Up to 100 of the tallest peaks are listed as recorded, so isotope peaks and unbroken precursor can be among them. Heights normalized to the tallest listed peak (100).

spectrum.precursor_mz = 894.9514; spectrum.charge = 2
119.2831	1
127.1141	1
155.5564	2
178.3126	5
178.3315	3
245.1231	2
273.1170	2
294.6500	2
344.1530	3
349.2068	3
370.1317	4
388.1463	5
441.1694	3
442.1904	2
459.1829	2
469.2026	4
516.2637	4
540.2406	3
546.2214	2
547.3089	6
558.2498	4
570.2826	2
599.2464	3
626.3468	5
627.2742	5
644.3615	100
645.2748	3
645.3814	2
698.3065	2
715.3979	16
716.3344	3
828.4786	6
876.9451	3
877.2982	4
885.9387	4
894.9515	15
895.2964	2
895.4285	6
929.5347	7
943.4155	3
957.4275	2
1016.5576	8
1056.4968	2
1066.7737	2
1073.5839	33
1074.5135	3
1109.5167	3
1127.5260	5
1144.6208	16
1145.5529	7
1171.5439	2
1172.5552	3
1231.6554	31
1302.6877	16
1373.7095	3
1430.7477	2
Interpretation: VDGSGAASAGSTLAPPTTTK
Reliability: 99%
Molecular formula: C74H125N21O30 | Theoretical neutral mass: 1787.8901 Da | Intensity explained: 81% | Backbone bonds with an ion: 13 of 19
Matched peaks:
349.21: y3
547.31: y5
644.36: y6
715.40: y7
828.48: y8
929.53: y9
1016.56: y10
1073.58: y11
1144.62: y12
1231.66: y13
1302.69: y14
1373.71: y15
1430.75: y16
558.25: b7
645.27: b8
716.33: b9
1074.51: b13
1145.55: b14
626.35: y6-H2O
469.20: b6-H2O
540.24: b7-H2O
627.27: b8-H2O
698.31: b9-H2O
943.42: b12-H2O
1056.50: b13-H2O
1127.53: b14-H2O
885.94: prec-H2O(2+)
894.95: prec(2+)
273.12: GSGA internal

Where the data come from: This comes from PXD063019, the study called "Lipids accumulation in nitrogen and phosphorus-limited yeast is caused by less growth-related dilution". Species in the dataset: Yarrowia lipolytica and Rhodotorula toruloides. Sample details: strain: IFO0880; material: cells; method: label-free data-dependent acquisition, Orbitrap Fusion Lumos. Protease used: trypsin. MS/MS fragmentation: HCD.